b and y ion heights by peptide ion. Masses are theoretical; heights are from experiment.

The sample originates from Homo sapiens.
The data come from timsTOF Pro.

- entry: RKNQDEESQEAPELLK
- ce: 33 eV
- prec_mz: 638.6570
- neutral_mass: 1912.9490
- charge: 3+
m/z (Th)	Abundance	Ion
335.710	776	y6(2+)
373.281	69	y3
386.191	968	b6(2+)
450.712	561	b7(2+)
494.228	999	b8(2+)
502.324	338	y4
527.305	622	b4
558.257	792	b9(2+)
599.376	853	y5
622.779	830	b10(2+)
642.332	884	b5
658.297	776	b11(2+)
670.413	707	y6
771.345	891	b13(2+)
771.374	546	b6
799.456	423	y7
884.429	638	b15(2+)
900.417	407	b7
927.515	154	y8
987.449	77	b8
1014.547	277	y9
1115.508	223	b9
1143.589	85	y10
1315.587	69	b11
$$$$

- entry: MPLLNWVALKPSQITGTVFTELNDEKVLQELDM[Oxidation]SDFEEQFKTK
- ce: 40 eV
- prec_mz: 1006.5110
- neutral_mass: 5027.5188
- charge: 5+
m/z (Th)	Abundance	Ion
342.185	755	b3
455.237	836	y7(2+)
455.269	814	b4
583.841	511	b10(2+)
586.285	614	y9(2+)
629.801	148	y10(2+)
703.319	67	y11(2+)
739.913	688	b13(2+)
755.391	289	b6
760.832	807	y12(2+)
780.425	348	y6
846.979	67	b15(2+)
875.490	444	b16(2+)
881.896	703	y14(2+)
909.468	414	y7
945.925	999	y15(2+)
1002.467	562	y16(2+)
1038.580	422	b9
1056.536	599	y8
1166.675	355	b10
1405.630	274	y11
$$$$

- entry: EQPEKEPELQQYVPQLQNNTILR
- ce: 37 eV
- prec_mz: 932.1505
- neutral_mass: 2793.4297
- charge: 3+
m/z (Th)	Abundance	Ion
258.108	71	b2
484.222	658	b8(2+)
598.841	999	y10(2+)
604.793	721	b10(2+)
612.299	428	b5
648.375	991	y11(2+)
668.823	698	b11(2+)
730.421	507	y6
741.341	753	b6
750.354	872	b12(2+)
799.888	809	b13(2+)
838.394	254	b7
858.479	404	y7
967.437	380	b8
1033.016	571	b17(2+)
1196.675	666	y10
1269.172	571	y21(2+)
1598.770	349	b13
$$$$

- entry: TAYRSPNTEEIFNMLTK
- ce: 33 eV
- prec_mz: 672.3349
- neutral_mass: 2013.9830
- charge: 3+
m/z (Th)	Abundance	Ion
303.668	57	y5(2+)
395.696	662	b7(2+)
492.285	305	y4
510.741	547	b9(2+)
606.328	414	y5
676.341	280	b6
718.858	668	y12(2+)
753.396	999	y6
790.384	509	b7
866.480	452	y7
921.956	350	y15(2+)
957.475	617	y16(2+)
995.523	382	y8
1149.517	496	b10
$$$$